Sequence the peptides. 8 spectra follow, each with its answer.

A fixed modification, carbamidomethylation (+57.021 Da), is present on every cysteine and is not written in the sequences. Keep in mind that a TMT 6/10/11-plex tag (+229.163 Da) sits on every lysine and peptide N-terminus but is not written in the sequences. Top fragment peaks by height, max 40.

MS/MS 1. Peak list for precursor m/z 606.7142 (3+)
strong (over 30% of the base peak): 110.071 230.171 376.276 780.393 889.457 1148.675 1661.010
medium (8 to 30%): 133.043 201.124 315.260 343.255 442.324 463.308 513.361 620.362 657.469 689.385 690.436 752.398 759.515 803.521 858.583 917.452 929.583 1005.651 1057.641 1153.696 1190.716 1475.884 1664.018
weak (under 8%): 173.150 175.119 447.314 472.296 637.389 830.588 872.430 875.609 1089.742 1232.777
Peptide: IEQELTAAKK (fairly high)
Calculated monoisotopic mass: 1817.1231 Da
Mass error: -1.3 ppm
Protein's organism: Homo sapiens
Measured neutral mass: 1817.121 Da
Ions assigned: y1 = 376.276, y4 = 875.609, y6 = 1089.742, y9 = 1475.884, b1 = 343.255, b2 = 472.296, y4-NH3 = 858.583, a1 = 315.260, whole tag = 230.171

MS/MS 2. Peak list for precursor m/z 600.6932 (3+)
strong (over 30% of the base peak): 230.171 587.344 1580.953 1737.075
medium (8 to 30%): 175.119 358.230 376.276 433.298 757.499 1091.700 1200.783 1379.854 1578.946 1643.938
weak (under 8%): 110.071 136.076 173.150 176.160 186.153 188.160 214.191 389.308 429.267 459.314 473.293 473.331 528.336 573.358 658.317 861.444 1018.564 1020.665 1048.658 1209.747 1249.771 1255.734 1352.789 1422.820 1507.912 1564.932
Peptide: QAVYKQTM[Oxidation]K (fairly high)
Calculated monoisotopic mass: 1799.0584 Da
Mass error: -0.3 ppm
Protein's organism: Homo sapiens
Measured neutral mass: 1799.058 Da
Ions assigned: y1 = 376.276, b1 = 358.230, b2 = 429.267, b3 = 528.336, b5 = 1048.658, y2-CH4SO = 459.314, a5 = 1020.665, Imm-Y = 136.076, whole tag = 230.171

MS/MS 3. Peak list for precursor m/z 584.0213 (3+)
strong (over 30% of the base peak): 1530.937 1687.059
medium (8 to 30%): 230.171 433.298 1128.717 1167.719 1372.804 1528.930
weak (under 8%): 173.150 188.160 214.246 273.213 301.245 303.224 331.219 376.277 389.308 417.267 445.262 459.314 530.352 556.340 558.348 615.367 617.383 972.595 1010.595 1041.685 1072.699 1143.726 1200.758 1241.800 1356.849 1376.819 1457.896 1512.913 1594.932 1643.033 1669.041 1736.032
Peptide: TNLGPKGTM[Oxidation]K (fairly high)
Calculated monoisotopic mass: 1749.0427 Da
Mass error: -0.4 ppm
Measured neutral mass: 1749.042 Da
Ions assigned: y1 = 376.277, b1 = 331.219, b2 = 445.262, b3 = 558.348, b4 = 615.367, y2-CH4SO = 459.314, y4-CH4SO = 617.383, y7-CH4SO = 1128.717, y8-CH4SO = 1241.800, a1 = 303.224, a2 = 417.267, a3 = 530.352, whole tag = 230.171

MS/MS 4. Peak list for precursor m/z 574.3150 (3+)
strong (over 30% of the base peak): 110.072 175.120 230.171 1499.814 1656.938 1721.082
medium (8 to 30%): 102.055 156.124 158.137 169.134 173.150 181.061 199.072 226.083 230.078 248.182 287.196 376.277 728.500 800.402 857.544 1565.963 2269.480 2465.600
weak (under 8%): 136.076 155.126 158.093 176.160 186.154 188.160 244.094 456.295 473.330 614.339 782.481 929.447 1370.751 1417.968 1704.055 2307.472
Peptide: GPTEADELM[Oxidation]KR (fairly high)
Calculated monoisotopic mass: 1719.9231 Da
Mass error: +0.0 ppm
Protein's organism: Homo sapiens
Measured neutral mass: 1719.923 Da
Ions assigned: y1 = 175.120, b1 = 287.196, b4 = 614.339, b6 = 800.402, b7 = 929.447, y1-NH3 = 158.093, y4-CH4SO = 728.500, y5-CH4SO = 857.544, y10-CH4SO = 1370.751, Imm-E = 102.055, whole tag = 230.171

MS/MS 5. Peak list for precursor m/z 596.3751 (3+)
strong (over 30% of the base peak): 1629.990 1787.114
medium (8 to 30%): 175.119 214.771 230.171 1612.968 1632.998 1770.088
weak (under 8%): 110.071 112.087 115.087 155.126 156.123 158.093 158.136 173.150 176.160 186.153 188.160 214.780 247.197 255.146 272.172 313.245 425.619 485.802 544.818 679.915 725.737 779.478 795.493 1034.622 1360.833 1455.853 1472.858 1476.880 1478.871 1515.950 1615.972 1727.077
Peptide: TKEQKVNPR (fairly high)
Calculated monoisotopic mass: 1786.1034 Da
Mass error: +0.1 ppm
Protein's organism: Homo sapiens
Measured neutral mass: 1786.103 Da
Ions assigned: y1 = 175.119, y2 = 272.172, y6++ = 485.802, b7 = 1515.950, y1-NH3 = 158.093, y2-NH3 = 255.146, precursor = 1787.114, Imm-R-NH3 = 112.087, whole tag = 230.171

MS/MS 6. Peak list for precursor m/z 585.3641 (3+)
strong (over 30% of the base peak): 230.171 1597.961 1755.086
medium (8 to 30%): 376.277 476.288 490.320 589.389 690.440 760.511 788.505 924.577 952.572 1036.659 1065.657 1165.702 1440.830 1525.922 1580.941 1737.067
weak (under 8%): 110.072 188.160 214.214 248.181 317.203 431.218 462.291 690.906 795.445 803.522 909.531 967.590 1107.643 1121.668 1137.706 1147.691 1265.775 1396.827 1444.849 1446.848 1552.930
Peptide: SNKYLTVNK (high)
Calculated monoisotopic mass: 1753.0707 Da
Mass error: -0.1 ppm
Measured neutral mass: 1753.070 Da
Ions assigned: y1 = 376.277, y2 = 490.320, y3 = 589.389, y4 = 690.440, y5 = 803.522, b1 = 317.203, b3 = 788.505, b4++ = 476.288, b6 = 1165.702, b6-H2O = 1147.691, a3 = 760.511, a6 = 1137.706, whole tag = 230.171

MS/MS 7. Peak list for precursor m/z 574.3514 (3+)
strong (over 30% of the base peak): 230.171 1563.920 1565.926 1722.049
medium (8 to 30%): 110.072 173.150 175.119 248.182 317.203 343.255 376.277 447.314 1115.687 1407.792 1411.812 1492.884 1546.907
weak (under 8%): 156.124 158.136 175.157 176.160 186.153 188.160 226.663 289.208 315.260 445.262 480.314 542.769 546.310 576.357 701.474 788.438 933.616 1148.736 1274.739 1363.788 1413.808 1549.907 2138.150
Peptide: SQTLEKEAK (fairly high)
Calculated monoisotopic mass: 1720.0339 Da
Mass error: -0.9 ppm
Protein's organism: Homo sapiens
Measured neutral mass: 1720.032 Da
Ions assigned: y1 = 376.277, y2 = 447.314, y3 = 576.357, y4 = 933.616, b1 = 317.203, b2 = 445.262, b3 = 546.310, b5 = 788.438, b7 = 1274.739, a1 = 289.208, whole tag = 230.171

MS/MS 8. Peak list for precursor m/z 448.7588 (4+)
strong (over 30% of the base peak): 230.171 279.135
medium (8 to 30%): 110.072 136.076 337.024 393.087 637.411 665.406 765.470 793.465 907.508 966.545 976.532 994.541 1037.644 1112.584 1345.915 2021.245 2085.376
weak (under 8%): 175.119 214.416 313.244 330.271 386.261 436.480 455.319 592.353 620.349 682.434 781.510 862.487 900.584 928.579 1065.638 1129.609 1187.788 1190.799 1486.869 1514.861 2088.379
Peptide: GHKFHHTIGGSR (fairly high)
Calculated monoisotopic mass: 1791.0058 Da
Mass error: +0.2 ppm
Protein's organism: Homo sapiens
Measured neutral mass: 1791.006 Da
Ions assigned: y1 = 175.119, b3 = 781.510, b4 = 928.579, b5 = 1065.638, a4 = 900.584, a5 = 1037.644, Imm-H = 110.072, whole tag = 230.171

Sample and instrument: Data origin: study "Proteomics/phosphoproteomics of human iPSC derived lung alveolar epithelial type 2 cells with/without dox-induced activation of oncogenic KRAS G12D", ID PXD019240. The specimen is from Homo sapiens. Protein cleavage by trypsin. Acquisition was done on Q Exactive HF-X. The peak lists were processed by MaxQuant, which moves fragments of known charge to their 1+ m/z.